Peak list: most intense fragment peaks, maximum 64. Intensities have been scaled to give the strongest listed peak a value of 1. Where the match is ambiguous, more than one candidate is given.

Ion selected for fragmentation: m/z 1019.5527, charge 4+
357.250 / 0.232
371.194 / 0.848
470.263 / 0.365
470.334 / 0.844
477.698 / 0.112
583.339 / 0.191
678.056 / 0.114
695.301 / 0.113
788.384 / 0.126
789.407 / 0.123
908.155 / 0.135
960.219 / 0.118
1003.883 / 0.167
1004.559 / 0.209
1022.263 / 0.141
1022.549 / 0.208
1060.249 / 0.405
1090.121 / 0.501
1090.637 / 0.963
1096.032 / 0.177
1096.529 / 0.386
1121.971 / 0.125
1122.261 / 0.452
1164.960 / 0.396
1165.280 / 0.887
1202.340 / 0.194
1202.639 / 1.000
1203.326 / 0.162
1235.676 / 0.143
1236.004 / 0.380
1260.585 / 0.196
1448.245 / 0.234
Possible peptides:
#1 LEQVLQWNWGVSSRPDPPSAAILVVYLDRAQDLPLK selected as M+1 (0.55)
#2 none of these (0.45)
Annotation: 357.250 y3+ | 371.194 b3+ | 470.263 b4+ | 470.334 y4+ | 583.339 b5+ | 1090.121 y20++

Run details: The sample comes from Homo sapiens. Recorded for this sample: strain: U2OS; treatment: hydroxyurea; time: 2 h; extract: His10-SUMO-2 conjugate purification (denaturing). Protein digestion was performed with trypsin. These are HCD spectra.